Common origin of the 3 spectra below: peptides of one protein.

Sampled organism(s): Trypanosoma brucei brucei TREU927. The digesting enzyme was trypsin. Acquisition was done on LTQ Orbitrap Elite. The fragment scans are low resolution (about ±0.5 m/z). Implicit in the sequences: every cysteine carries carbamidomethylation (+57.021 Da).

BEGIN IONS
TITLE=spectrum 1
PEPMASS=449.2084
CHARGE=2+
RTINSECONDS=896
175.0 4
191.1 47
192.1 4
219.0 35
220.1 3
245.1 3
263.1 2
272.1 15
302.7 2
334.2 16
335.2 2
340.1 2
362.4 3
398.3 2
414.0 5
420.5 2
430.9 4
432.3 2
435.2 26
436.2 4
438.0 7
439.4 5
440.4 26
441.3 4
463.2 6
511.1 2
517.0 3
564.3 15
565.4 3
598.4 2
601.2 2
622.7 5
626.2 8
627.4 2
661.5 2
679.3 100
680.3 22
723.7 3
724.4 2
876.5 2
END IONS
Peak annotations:
y1+ +R 175.0
y2+ +P 272.1
y3+ +Y 435.2
y4+ +E 564.3
y5+ +D 679.3
y5++ 340.1
b2+ +AF 219.0
b3+ +D 334.2
b4+ +E 463.2
b5+ +Y 626.2
a2+ 191.1
precursor-H2O++ 440.4
y3+ M+1 436.2
y4+ M+1 565.4
b5+ M+1 627.4
y5+ M+1 680.3
Best hit: AFDEYPR (0.99)

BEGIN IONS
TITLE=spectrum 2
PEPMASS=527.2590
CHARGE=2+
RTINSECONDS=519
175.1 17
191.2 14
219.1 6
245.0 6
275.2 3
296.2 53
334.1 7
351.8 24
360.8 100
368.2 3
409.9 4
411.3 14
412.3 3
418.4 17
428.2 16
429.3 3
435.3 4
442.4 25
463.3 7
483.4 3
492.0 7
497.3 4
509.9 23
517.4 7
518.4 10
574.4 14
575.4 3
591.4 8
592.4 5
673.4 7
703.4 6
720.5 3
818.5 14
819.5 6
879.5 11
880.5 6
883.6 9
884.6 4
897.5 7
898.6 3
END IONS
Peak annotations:
y1+ +R 175.1
y3+ +PR 428.2
y4+ +Y 591.4
y4++ 296.2
y5+ +E 720.5
y5++ 360.8
y6++ +D 418.4
b2+ +AF 219.1
b3+ +D 334.1
b4+ +E 463.3
b7+ +YPR 879.5
y3-NH3+ 411.3
y4-NH3+ 574.4
y5-NH3+ 703.4
y5-H2O++ 351.8
y6-NH3+ 818.5
a2+ 191.2
precursor-H2O++ 518.4
y3-NH3+ M+1 412.3
y3+ M+1 429.3
y4-NH3+ M+1 575.4
y6-NH3+ M+1 819.5
b7+ M+1 880.5
Best hit: AFDEYPRR (0.99)

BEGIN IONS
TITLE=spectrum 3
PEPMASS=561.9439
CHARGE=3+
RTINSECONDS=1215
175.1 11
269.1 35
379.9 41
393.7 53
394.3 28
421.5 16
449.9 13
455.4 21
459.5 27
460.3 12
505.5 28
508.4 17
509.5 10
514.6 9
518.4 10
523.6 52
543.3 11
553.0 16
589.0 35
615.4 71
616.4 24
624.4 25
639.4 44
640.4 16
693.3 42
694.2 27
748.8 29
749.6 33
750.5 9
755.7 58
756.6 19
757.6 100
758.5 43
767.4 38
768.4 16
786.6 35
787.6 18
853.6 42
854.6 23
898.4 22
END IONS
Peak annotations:
y1+ +R 175.1
y4+ +AFD 508.4
y5+ +M 639.4
y6+ +Q 767.4
y7+ +M 898.4
y7++ 449.9
y8++ +H 518.4
y10++ +PP 615.4
y11++ +R 693.3
y12++ +Q 757.6
y12+++ 505.5
y13+++ +I 543.3
b4+ 455.4
b7+ +PPH 786.6
b7++ 393.7
b8++ +M 459.5
b9++ +Q 523.6
b10++ +M 589.0
b11++ +A 624.4
b13++ +FD 755.7
b9-H2O++ 514.6
y5+ M+1 640.4
y6+ M+1 768.4
b7+ M+1 787.6
Best hit: GIQRPPHMQMAFDR (0.99)

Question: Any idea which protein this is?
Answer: 50S ribosomal protein L17, putative (Tb08.11J15.1100, Q57YI7).

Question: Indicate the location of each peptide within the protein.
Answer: AFDEYPR (128-134), AFDEYPRR (128-135), GIQRPPHMQMAFDR (198-211).

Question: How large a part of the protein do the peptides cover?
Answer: 22/301 residues (7%).